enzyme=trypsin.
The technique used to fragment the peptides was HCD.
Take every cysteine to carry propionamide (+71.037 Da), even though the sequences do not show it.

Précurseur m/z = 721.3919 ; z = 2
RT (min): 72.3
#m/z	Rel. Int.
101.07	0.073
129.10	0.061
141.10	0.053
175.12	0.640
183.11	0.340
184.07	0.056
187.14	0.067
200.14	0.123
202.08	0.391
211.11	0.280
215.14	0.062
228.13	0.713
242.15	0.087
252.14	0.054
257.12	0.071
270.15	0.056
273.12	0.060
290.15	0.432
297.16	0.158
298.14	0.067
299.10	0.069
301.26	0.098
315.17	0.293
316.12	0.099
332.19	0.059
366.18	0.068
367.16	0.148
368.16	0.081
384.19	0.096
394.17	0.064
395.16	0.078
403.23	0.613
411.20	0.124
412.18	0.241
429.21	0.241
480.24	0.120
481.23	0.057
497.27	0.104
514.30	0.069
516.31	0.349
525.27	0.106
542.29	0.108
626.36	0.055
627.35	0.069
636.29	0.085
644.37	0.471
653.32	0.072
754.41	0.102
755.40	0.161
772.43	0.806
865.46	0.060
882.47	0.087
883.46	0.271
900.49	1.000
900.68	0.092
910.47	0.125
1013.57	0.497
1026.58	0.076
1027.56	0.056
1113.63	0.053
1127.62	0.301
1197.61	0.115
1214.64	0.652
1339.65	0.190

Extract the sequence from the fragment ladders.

Precursor at m/z 721.3919 and 2+, hence neutral mass 1440.769 Da.

y ions read from the C-terminal end; the starting point is water plus a proton (19.018):
y1 175.12: +156.10 = R
y2 290.15: +115.03 = D
y3 403.23: +113.08 = L/I
y4 516.31: +113.08 = L/I
y5 644.37: +128.06 = Q
y6 772.43: +128.06 = Q
y7 900.49: +128.06 = Q
y8 1013.57: +113.08 = L/I
y9 1127.62: +114.05 = N
y10 1214.64: +87.02 = S
Gap from the last y ion to MH+: 227.14 = maybe A + R, or L/I + N, or Q + V; order not shown

Series: b; read from: N-terminus; start: a proton (1.007):
b2 228.13: +227.12 = maybe A + R, or L/I + N, or Q + V; order not shown
b3 315.17: +87.04 = S
b4 429.21: +114.04 = N
b5 542.29: +113.08 = L/I

What the steps support is {227.12}SNLQQQLLDR; they leave the rest open. L = Leu or Ile.

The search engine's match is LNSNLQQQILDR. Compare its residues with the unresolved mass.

LN accounts for the 227.12 gap (calc. 227.127).
The peptide's calculated mass is 1440.768 Da.

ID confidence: very strong
Marked peaks: imm. Q 101.07, y_1 175.12, internal-NS-H2O 184.07, a_2 200.14, internal-NS 202.08, b_2-NH3 211.11, b_2 228.13, internal-LQ 242.15, internal-QQ 257.12, y_2-NH3 273.12, y_2 290.15, b_3-H2O 297.16, b_3-NH3 298.14, b_3 315.17, internal-NSN 316.12, y_3 403.23, b_4-H2O 411.20, b_4-NH3 412.18, b_4 429.21, a_5 514.30, y_4 516.31, b_5-NH3 525.27, b_5 542.29, y_5-H2O 626.36, y_5-NH3 627.35, y_5 644.37, b_6-NH3 653.32, y_6-H2O 754.41, y_6-NH3 755.40, y_6 772.43, y_7-H2O 882.47, y_7-NH3 883.46, y_7 900.49, y_8 1013.57, y_9 1127.62, y_10-NH3 1197.61, y_10 1214.64